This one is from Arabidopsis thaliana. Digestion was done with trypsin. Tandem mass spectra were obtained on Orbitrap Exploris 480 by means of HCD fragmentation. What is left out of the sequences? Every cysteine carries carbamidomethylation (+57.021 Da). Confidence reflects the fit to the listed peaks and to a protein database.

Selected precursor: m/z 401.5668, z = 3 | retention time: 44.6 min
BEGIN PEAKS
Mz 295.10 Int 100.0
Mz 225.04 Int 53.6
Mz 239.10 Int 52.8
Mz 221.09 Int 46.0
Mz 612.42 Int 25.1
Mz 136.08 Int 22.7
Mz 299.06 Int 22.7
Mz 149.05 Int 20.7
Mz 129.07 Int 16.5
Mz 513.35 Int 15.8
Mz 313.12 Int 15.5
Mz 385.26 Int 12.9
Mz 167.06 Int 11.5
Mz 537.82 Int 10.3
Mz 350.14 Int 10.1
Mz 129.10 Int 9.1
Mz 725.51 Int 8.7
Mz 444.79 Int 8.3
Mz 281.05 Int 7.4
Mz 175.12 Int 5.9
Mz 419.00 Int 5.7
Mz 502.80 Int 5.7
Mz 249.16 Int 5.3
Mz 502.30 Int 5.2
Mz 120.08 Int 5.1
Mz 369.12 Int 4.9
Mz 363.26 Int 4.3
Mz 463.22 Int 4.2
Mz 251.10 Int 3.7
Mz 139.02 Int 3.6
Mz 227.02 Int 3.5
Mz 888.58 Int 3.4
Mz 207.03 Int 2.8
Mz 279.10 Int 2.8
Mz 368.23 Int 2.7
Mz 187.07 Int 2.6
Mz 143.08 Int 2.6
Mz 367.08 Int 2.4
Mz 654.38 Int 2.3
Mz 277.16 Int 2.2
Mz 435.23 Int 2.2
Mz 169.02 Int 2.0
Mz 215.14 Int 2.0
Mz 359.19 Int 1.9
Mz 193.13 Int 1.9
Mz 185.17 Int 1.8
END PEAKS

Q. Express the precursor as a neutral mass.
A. Applying (m/z − 1.00728) × 3 yields 1201.679 Da.

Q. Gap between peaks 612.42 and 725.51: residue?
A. The gap comes to 113.09. The residue that fits is leucine or isoleucine (L/I), residue mass 113.08.

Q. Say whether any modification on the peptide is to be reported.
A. No modifications to list.

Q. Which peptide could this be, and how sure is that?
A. GAADYLVKPLR (prob. 99%)

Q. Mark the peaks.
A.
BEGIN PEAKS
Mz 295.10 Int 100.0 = n/a
Mz 225.04 Int 53.6 = n/a
Mz 239.10 Int 52.8 = n/a
Mz 221.09 Int 46.0 = n/a
Mz 612.42 Int 25.1 = y5
Mz 136.08 Int 22.7 = Y immonium
Mz 299.06 Int 22.7 = n/a
Mz 149.05 Int 20.7 = n/a
Mz 129.07 Int 16.5 = b2
Mz 513.35 Int 15.8 = y4
Mz 313.12 Int 15.5 = n/a
Mz 385.26 Int 12.9 = y3
Mz 167.06 Int 11.5 = n/a
Mz 537.82 Int 10.3 = y9 2+
Mz 350.14 Int 10.1 = int. ADY
Mz 129.10 Int 9.1 = n/a
Mz 725.51 Int 8.7 = y6
Mz 444.79 Int 8.3 = y7 2+
Mz 281.05 Int 7.4 = n/a
Mz 175.12 Int 5.9 = y1
Mz 419.00 Int 5.7 = n/a
Mz 502.80 Int 5.7 = y8 2+ 13C
Mz 249.16 Int 5.3 = n/a
Mz 502.30 Int 5.2 = y8 2+
Mz 120.08 Int 5.1 = n/a
Mz 369.12 Int 4.9 = n/a
Mz 363.26 Int 4.3 = y6 2+
Mz 463.22 Int 4.2 = int. ADYL
Mz 251.10 Int 3.7 = n/a
Mz 139.02 Int 3.6 = n/a
Mz 227.02 Int 3.5 = n/a
Mz 888.58 Int 3.4 = y7
Mz 207.03 Int 2.8 = n/a
Mz 279.10 Int 2.8 = n/a
Mz 368.23 Int 2.7 = y3-NH3
Mz 187.07 Int 2.6 = n/a
Mz 143.08 Int 2.6 = n/a
Mz 367.08 Int 2.4 = n/a
Mz 654.38 Int 2.3 = n/a
Mz 277.16 Int 2.2 = n/a
Mz 435.23 Int 2.2 = n/a
Mz 169.02 Int 2.0 = n/a
Mz 215.14 Int 2.0 = n/a
Mz 359.19 Int 1.9 = n/a
Mz 193.13 Int 1.9 = y3 2+
Mz 185.17 Int 1.8 = n/a
END PEAKS

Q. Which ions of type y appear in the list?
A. y1, y3, y4, y5, y6, y7, y8 and y9.

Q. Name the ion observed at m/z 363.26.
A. You are looking at y6 2+ at m/z 363.26, which corresponds to the last 6 residues (LVKPLR), charge 2+.